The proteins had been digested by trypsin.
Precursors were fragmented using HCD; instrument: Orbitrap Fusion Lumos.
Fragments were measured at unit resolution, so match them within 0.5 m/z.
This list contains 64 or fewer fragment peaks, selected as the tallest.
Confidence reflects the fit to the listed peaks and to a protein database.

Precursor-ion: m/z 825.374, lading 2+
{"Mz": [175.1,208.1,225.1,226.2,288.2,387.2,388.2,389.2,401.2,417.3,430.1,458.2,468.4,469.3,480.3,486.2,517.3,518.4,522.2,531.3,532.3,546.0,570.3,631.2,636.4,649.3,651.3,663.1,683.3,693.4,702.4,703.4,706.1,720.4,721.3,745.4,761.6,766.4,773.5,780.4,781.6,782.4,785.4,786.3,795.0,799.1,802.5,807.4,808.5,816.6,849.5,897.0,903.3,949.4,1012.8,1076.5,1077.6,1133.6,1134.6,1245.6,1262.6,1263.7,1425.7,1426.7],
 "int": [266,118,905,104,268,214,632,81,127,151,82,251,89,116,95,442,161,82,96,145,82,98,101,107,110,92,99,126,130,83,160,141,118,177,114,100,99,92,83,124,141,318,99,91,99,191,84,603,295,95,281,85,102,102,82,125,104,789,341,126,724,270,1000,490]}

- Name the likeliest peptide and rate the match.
  SHYEGGAVETSDEIR (firm)

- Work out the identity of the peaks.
  y1 (175.1); b2 (225.1); y2 (288.2); b3 (388.2); b3 iso1 (389.2); b8^2 (401.2); y3 (417.3); b4 (517.3); y4 (532.3); b6 (631.2); b7 or y6-H2O (702.4); y6 (720.4); prec-H2O^2 (816.6); y7 (849.5); y10 (1076.5); y10 iso1 (1077.6); y11 (1133.6); y11 iso1 (1134.6); y12-NH3 (1245.6); y12 (1262.6); y12 iso1 (1263.7); y13 (1425.7); y13 iso1 (1426.7)